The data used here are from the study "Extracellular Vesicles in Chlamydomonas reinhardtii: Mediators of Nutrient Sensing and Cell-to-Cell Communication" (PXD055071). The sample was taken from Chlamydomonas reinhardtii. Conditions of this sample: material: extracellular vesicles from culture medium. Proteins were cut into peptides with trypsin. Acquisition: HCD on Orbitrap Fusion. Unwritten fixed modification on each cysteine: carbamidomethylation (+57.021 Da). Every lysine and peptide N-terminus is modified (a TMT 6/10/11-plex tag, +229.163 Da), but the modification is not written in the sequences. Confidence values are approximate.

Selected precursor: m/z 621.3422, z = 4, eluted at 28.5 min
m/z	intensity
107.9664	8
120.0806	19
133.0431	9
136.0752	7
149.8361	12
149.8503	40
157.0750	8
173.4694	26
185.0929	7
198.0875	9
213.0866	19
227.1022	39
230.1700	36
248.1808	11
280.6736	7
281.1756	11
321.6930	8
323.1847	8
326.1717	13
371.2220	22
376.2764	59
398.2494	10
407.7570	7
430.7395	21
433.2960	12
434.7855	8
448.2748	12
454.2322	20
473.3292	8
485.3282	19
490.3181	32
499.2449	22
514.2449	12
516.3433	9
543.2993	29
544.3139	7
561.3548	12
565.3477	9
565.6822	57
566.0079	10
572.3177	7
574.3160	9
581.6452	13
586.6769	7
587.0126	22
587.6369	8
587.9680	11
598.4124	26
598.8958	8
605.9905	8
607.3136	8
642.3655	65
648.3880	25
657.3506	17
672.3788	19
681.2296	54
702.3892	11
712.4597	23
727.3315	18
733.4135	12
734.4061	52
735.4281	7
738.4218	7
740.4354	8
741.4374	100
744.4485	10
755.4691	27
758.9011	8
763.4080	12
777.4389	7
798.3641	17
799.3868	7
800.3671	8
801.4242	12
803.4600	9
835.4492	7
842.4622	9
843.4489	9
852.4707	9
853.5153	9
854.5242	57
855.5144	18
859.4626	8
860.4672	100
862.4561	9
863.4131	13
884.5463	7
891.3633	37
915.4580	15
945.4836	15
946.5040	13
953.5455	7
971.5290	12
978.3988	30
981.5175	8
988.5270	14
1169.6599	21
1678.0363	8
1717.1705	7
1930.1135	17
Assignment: TPDVVLLSDPEVQPDSANK
Confidence in the match: 99%
Other possibilities: none
PTMs: only the fixed ones | Theoretical neutral mass: 2481.3368 Da | Precursor error: +1.2 ppm | Protein match: Flagellar associated protein (CHLRE_12g487700v5, A0A2K3D2B3) | Location: 536-554 | Taxon: Chlamydomonas reinhardtii | Order not shown by the fragments: T1-D3, L7-D9, P10-V12
Interpreted peaks:
741.4374 → b5
860.4672 → y6
642.3655 → b4
376.2764 → y1
854.5242 → b6
230.1700 → tag ion
490.3181 → y2
543.2993 → b3
648.3880 → y4
430.7395 → y6²⁺
1169.6599 → b9
454.2322 → internal PEVQ
657.3506 → y10²⁺
988.5270 → y7
326.1717 → internal PEV
561.3548 → y3
763.4080 → y5
862.4561 → y14-H2O²⁺
843.4489 → y6-NH3
842.4622 → y6-H2O